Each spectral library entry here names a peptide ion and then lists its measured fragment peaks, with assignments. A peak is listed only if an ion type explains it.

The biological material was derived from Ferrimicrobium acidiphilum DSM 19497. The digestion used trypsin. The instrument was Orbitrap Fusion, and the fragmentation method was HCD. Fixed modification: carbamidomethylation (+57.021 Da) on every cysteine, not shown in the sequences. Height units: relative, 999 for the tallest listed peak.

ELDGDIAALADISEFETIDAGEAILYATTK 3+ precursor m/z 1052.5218
349.206 175 y3+
420.243 315 y4+
583.311 504 y5+
643.296 190 b6+
696.398 255 y6+
785.369 441 b8+
809.483 288 y7+
880.513 215 y8+
898.452 438 b9+
969.478 300 b10+
1009.549 299 y9+
1066.581 769 y10+
1085.521 237 y20-NH3++
1137.615 390 y11+
1197.607 377 b12+
1252.644 999 y12+
1466.774 292 y14+
Estimated confidence: very strong, 98%

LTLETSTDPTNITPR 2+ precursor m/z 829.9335
215.139 101 b2+
272.172 144 y2+
310.212 131 b3-H2O+
344.183 81 int(TLE)
373.219 259 y3+
457.265 83 b4+
627.334 84 b6-H2O+
798.450 999 y7+
820.930 121 precursor-H2O++
861.411 99 b8+
913.480 393 y8+
1014.525 313 y9+
1101.557 443 y10+
1202.603 618 y11+
1331.645 366 y12+
Estimated confidence: very strong, 99%

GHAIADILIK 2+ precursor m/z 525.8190
110.071 91 imm. H
129.102 148 y1-H2O+
130.086 143 y1-NH3+
147.113 294 y1+
167.093 275 a2+
195.088 999 b2+
260.197 232 y2+
266.125 547 b3+
371.192 108 int(AIAD)
373.282 83 y3+
379.208 94 b4+
413.239 194 int(IADI)
486.368 221 y4+
497.304 119 y9++
565.273 223 b6+
672.428 247 y6+
678.355 422 b7+
785.515 492 y7+
791.445 329 b8+
856.552 997 y8+
Estimated confidence: very strong, 99%

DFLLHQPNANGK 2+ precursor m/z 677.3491
129.102 84 y1-H2O+
147.112 70 y1+
204.133 117 y2+
235.108 279 a2+
251.150 91 int(LH)
263.103 491 b2+
266.124 121 int(HQ)
376.188 455 b3+
433.215 131 y8++
489.761 117 y9++
600.312 999 y6+
626.336 297 b5+
668.840 189 precursor-NH3++
711.346 358 y7-NH3+
728.372 281 y7+
754.391 432 b6+
865.431 661 y8+
978.519 234 y9+
Estimated confidence: very strong, 99%

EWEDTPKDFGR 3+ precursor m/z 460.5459
159.092 63 imm. W
175.119 33 y1+
189.087 42 int(DT-CO)
199.071 19 int(DT-H2O)
217.082 40 int(DT)
226.155 76 int(PK)
227.066 29 int(ED-H2O)
232.141 46 y2+
245.077 82 int(ED)
288.134 70 a2+
298.119 347 b2-H2O+
303.157 13 y5-NH3++
311.669 65 y5++
316.130 14 b2+
328.114 40 int(EDT-H2O)
341.181 27 int(PKD)
346.126 14 int(EDT)
360.196 651 y6++
379.209 281 y3+
401.715 65 y7-H2O++
410.720 351 y7++
417.535 11 y10+++
427.162 26 b3-H2O+
442.227 19 int(DTPK)
468.233 393 y8++
494.236 280 y4+
523.749 877 y9-H2O++
532.754 999 y9++
617.281 39 y10-NH3++
622.330 155 y5+
625.794 62 y10++
626.295 65 y10++ M+1
643.232 16 b5-H2O+
702.353 25 y6-NH3+
719.383 429 y6+
820.425 41 y7+
935.455 36 y8+
Estimated confidence: very strong, 99%